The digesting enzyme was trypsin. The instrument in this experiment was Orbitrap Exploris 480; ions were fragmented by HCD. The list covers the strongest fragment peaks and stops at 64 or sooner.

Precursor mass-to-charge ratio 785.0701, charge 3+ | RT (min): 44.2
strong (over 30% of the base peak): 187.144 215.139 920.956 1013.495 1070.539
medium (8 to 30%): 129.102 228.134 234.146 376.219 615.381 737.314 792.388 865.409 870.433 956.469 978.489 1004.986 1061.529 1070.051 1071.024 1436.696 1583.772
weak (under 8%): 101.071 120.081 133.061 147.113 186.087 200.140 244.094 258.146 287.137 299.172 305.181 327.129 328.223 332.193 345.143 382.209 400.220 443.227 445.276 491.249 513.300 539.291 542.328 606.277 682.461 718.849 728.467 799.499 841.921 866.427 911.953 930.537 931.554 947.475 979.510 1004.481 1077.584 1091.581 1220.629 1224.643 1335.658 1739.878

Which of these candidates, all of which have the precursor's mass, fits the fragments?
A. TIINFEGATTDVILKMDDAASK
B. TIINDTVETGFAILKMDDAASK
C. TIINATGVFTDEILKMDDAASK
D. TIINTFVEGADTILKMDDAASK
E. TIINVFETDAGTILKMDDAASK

Candidate C, TIINATGVFTDEILKMDDAASK. Ion matches (b and y): 16 for A, 15 for B, 26 for C, 15 for D and 15 for E.

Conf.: confident
Marked peaks: 120.081 imm F, 129.102 y_1-H2O, 147.113 y_1, 186.087 internal NA, 187.144 a_2, 200.140 internal IN-CO, 215.139 b_2, 228.134 internal IN, 234.146 y_2, 258.146 internal TGV, 287.137 internal NAT, 299.172 internal INA, 305.181 y_3, 328.223 b_3, 345.143 internal DAAS, 376.219 y_4, 400.220 internal INAT, 491.249 y_5, 513.300 b_5, 606.277 y_6, 718.849 y_13++, 737.314 y_7, 792.388 y_14++, 841.921 y_15++, 865.409 y_8, 870.433 y_16++, 911.953 y_17-H2O++, 920.956 y_17++, 947.475 y_18-H2O++, 956.469 y_18++, 978.489 y_9, 1004.481 y_19-H2O++, 1004.986 y_19-NH3++, 1013.495 y_19++, 1061.529 y_20-NH3++, 1070.051 y_20++, 1091.581 y_10, 1220.629 y_11, 1335.658 y_12, 1436.696 y_13, 1583.772 y_14, 1739.878 y_16